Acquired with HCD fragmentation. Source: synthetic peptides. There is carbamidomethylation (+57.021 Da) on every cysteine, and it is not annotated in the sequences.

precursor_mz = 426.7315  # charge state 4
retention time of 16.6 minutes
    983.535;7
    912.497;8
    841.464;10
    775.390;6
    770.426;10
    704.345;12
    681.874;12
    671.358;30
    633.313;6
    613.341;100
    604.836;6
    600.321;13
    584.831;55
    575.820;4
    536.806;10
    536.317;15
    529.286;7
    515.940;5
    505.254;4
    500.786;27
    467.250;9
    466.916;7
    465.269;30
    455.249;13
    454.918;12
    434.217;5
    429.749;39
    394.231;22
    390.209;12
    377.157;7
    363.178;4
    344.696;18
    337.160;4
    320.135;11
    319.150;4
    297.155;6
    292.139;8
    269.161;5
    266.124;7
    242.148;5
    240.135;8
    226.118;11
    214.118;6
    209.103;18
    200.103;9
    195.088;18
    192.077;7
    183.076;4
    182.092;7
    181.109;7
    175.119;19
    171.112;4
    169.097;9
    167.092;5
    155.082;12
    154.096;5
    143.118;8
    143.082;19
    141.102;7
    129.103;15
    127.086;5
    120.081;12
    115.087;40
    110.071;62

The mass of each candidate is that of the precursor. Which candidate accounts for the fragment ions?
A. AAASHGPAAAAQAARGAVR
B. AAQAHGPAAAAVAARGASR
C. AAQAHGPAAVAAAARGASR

B (AAQAHGPAAAAVAARGASR). Count the b and y ions that match: 3 for A, 15 for B and 13 for C.

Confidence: 99%
Assignments: 175.12 is y1; 390.21 is y4; 344.70 is y7++; 394.23 is y8++; 429.75 is y9++; 465.27 is y10++; 500.79 is y11++; 584.83 is y13++; 613.34 is y14++; 681.87 is y15++; 454.92 is y15+++; 143.08 is b2; 633.31 is b7; 704.35 is b8; 775.39 is b9; 529.29 is y5-NH3; 600.32 is y6-NH3; 671.36 is y7-NH3; 770.43 is y8-NH3; 841.46 is y9-NH3; 912.50 is y10-NH3; 983.54 is y11-NH3; 575.82 is y13-H2O++; 604.84 is y14-NH3++; 115.09 is a2; 127.09 is internal-GP-CO; 141.10 is internal-PA-CO; 143.12 is internal-AV-CO; 155.08 is internal-GP; 167.09 is internal-HG-CO; 169.10 is internal-PA; 171.11 is internal-AV; 181.11 is internal-AH-CO; 195.09 is internal-HG; 200.10 is internal-AQ; 209.10 is internal-AH; 214.12 is internal-AAA; 226.12 is internal-GPA; 240.14 is internal-PAA; 242.15 is internal-AAV; 266.12 is internal-AHG; 292.14 is internal-HGP; 297.16 is internal-GPAA; 337.16 is internal-QAH; 363.18 is internal-AHGP; 110.07 is imm H; 455.25 is y15+++ M+1